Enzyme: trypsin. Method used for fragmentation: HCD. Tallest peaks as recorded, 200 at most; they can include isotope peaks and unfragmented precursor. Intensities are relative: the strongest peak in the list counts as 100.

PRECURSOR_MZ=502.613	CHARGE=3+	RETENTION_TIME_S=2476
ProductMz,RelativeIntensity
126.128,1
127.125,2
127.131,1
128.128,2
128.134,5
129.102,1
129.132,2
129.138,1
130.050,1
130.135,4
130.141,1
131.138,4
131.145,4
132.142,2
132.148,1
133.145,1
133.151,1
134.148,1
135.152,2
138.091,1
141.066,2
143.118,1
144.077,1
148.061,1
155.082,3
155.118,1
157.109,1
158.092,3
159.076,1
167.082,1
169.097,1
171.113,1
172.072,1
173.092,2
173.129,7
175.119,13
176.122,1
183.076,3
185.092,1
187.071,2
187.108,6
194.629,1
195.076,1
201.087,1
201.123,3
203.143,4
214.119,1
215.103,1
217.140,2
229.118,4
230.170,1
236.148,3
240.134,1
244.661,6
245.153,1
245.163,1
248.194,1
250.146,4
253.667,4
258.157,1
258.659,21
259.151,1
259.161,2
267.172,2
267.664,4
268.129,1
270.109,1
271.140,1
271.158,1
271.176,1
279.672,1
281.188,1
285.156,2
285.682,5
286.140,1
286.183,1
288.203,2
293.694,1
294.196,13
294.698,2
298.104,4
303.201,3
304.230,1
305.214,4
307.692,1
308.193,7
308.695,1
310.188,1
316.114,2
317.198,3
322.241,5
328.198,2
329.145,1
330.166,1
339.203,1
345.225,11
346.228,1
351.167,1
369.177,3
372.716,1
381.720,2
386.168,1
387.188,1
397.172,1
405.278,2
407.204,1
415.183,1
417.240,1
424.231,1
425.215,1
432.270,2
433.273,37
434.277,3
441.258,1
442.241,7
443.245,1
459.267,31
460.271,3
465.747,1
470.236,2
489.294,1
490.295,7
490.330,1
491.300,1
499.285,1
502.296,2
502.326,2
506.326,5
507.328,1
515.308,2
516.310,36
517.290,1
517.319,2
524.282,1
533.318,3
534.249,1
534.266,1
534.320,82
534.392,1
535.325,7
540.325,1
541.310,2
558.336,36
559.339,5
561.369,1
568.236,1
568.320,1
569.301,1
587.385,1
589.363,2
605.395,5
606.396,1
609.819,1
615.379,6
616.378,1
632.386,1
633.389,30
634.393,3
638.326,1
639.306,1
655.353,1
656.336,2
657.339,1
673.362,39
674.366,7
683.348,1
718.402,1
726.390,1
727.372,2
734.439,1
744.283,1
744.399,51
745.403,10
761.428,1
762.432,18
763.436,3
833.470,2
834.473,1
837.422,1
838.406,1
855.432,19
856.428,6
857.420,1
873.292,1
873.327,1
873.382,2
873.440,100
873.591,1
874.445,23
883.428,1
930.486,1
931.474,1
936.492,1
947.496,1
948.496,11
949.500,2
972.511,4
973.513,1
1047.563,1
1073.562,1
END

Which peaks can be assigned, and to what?
126.128 is tag reporter; 127.125 is tag reporter; 127.131 is tag reporter; 128.128 is tag reporter; 128.134 is tag reporter; 129.132 is tag reporter; 129.138 is tag reporter; 130.135 is tag reporter; 130.141 is tag reporter; 131.138 is tag reporter; 131.145 is tag reporter; 132.142 is tag reporter; 132.148 is tag reporter; 133.145 is tag reporter; 133.151 is tag reporter; 134.148 is tag reporter; 135.152 is tag reporter; 143.118 is int. GL-CO; 144.077 is int. NG-CO; 157.109 is y1-H2O; 158.092 is y1-NH3; 159.076 is int. AD-CO; 171.113 is int. GL; 172.072 is int. NG; 173.092 is int. EA-CO; 173.129 is int. TV-CO; 175.119 is y1; 176.122 is y1 iso1; 183.076 is int. EA-H2O; 187.071 is int. AD; 187.108 is int. DV-CO; 201.087 is int. EA; 201.123 is int. TV; 214.119 is int. VN; 215.103 is int. DV; 229.118 is int. VE; 271.140 is int. VNG; 271.158 is y5-NH3^2; 271.176 is y2-NH3; 279.672 is y5^2; 285.156 is int. NGL; 286.140 is int. ADV; 288.203 is y2; 298.104 is int. EAD-H2O; 305.214 is whole tag; 316.114 is int. EAD; 328.198 is y3-NH3; 329.145 is int. DVN; 330.166 is int. TVE; 345.225 is y3; 346.228 is y3 iso1; 386.168 is int. DVNG; 405.278 is a1; 415.183 is int. VEAD; 433.273 is b1; 434.277 is b1 iso1; 441.258 is y4-H2O; 442.241 is y4-NH3; 443.245 is y4-NH3 iso1; 459.267 is y4; 460.271 is y4 iso1; 506.326 is a2; 507.328 is a2 iso1; 516.310 is b2-H2O; 517.290 is b2-NH3; 517.319 is b2-H2O iso1; 534.320 is b2; 535.325 is b2 iso1; 541.310 is y5-NH3; 558.336 is y5; 559.339 is y5 iso1; 605.395 is a3; 606.396 is a3 iso1; 615.379 is b3-H2O; 616.378 is b3-H2O iso1; 633.389 is b3; 634.393 is b3 iso1; 655.353 is y6-H2O; 656.336 is y6-NH3; 657.339 is y6-NH3 iso1; 673.362 is y6; 674.366 is y6 iso1; 726.390 is y7-H2O; 727.372 is y7-NH3; 734.439 is a4; 744.399 is y7; 745.403 is y7 iso1; 762.432 is b4; 763.436 is b4 iso1; 833.470 is b5; 834.473 is b5 iso1; 855.432 is y8-H2O; 873.440 is y8; 874.445 is y8 iso1; 930.486 is b6-H2O; 931.474 is b6-NH3; 948.496 is b6; 949.500 is b6 iso1; 972.511 is y9; 973.513 is y9 iso1; 1047.563 is b7; 1073.562 is y10

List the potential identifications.
[TMTpro]-QTVEADVNGLR (secure)

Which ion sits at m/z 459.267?
Peak m/z 459.267 -> y4: the last 4 residues (NGLR), charge 1+.

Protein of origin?
Keratin, type I cytoskeletal 16 (KRT16, P08779, Homo sapiens), residues 214 to 224.